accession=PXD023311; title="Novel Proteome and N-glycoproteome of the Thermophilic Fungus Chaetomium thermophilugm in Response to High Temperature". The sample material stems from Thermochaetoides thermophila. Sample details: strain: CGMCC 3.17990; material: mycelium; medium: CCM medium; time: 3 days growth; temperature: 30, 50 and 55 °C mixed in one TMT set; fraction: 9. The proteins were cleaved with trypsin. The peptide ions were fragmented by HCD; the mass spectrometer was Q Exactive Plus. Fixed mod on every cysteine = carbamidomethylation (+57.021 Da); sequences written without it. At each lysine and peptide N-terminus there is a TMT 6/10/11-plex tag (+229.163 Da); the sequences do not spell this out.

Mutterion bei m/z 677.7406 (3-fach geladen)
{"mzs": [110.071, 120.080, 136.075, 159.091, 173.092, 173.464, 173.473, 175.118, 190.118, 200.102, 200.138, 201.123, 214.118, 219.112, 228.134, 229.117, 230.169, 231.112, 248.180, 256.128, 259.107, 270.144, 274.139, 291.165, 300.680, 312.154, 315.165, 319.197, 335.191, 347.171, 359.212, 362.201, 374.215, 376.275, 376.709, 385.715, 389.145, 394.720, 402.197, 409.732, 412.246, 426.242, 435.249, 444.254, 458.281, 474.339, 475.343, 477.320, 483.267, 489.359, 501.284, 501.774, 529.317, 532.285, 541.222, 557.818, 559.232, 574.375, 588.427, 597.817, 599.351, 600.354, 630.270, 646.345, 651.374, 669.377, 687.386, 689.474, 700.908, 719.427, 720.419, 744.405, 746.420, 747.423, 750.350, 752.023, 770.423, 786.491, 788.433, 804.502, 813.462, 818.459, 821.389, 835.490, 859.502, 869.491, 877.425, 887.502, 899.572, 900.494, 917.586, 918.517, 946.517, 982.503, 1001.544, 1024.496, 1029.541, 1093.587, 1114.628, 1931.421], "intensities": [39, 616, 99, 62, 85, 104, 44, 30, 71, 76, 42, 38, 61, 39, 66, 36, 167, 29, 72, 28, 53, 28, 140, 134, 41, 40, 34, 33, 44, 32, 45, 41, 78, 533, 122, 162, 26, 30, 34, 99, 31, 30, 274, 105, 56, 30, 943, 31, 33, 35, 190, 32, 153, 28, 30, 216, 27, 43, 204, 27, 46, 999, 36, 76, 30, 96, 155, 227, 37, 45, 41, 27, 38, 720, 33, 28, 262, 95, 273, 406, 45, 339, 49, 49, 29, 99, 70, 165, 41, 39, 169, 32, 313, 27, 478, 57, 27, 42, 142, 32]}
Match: EAAVSTVNLLDTIVK
Reliability: secure, 99%
Mods: only the fixed ones
Chemical formula: C85[13C]8H161N19[15N]2O28
Calculated monoisotopic mass: 2030.2029 Da
Precursor error: -1.4 ppm
Cleavages seen: 13 of 14
Protein match: Putative pre-mRNA splicing factor (CTHT_0071250, G0SFL3)
Residues: 1249-1263
Measured neutral mass: 2030.200 Da
Residues whose order the peaks leave open: none
Ions assigned: internal-NL-CO = 200.138, internal-TV = 201.123, internal-VN = 214.118, internal-NL = 228.134, internal-LD = 229.117, cleaved tag = 230.169, internal-TVN = 315.165, b1+ = 359.212, y1+ = 376.275, internal-STVN = 402.197, y2+ = 475.343, b3+ = 501.284, y3+ = 588.427, b4+ = 600.354, b5-H2O+ = 669.377, b5+ = 687.386, y4+ = 689.474, b6-H2O+ = 770.423, y5-H2O+ = 786.491, b6+ = 788.433, y5+ = 804.502, a7+ = 859.502, b7-H2O+ = 869.491, b7+ = 887.502, y6-H2O+ = 899.572, y6+ = 917.586, b8+ = 1001.544, b9+ = 1114.628